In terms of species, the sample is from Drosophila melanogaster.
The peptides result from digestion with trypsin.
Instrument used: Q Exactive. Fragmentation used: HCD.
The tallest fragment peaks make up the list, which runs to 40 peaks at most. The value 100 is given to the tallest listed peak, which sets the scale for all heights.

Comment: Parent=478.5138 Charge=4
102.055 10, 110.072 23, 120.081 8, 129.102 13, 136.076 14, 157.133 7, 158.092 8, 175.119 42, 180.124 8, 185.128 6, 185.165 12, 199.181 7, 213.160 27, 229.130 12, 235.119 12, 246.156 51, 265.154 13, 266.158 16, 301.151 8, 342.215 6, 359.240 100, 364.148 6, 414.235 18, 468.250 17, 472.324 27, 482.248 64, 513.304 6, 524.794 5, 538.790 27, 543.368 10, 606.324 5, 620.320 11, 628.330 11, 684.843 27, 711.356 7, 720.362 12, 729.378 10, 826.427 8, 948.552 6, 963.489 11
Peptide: KGDLVDTPHLYEALLAR [very high, 99%]
Formula: C86H139N23O26
Theoretical neutral mass: 1910.0262 Da
Matched intensity: 85%
Order not shown by the fragments: K1-D3
Peak assignments:
102.055 10 <imm E>, 110.072 23 <imm H>, 120.081 8 <?>, 129.102 13 <?>, 136.076 14 <imm Y>, 157.133 7 <internal AL-CO>, 158.092 8 <y1-NH3>, 175.119 42 <y1>, 180.124 8 <y3²⁺>, 185.128 6 <internal AL>, 185.165 12 <internal LV-CO>, 199.181 7 <?>, 213.160 27 <internal LV>, 229.130 12 <y2-NH3>, 235.119 12 <internal PH>, 246.156 51 <y2>, 265.154 13 <?>, 266.158 16 <?>, 301.151 8 <b3>, 342.215 6 <y3-NH3>, 359.240 100 <y3>, 364.148 6 <internal YEA>, 414.235 18 <b4>, 468.250 17 <?>, 472.324 27 <y4>, 482.248 64 <b9²⁺>, 513.304 6 <b5>, 524.794 5 <?>, 538.790 27 <b10²⁺>, 543.368 10 <?>, 606.324 5 <?>, 620.320 11 <b11²⁺>, 628.330 11 <b6>, 684.843 27 <b12²⁺>, 711.356 7 <?>, 720.362 12 <b13²⁺>, 729.378 10 <b7>, 826.427 8 <b8>, 948.552 6 <y8>, 963.489 11 <b9>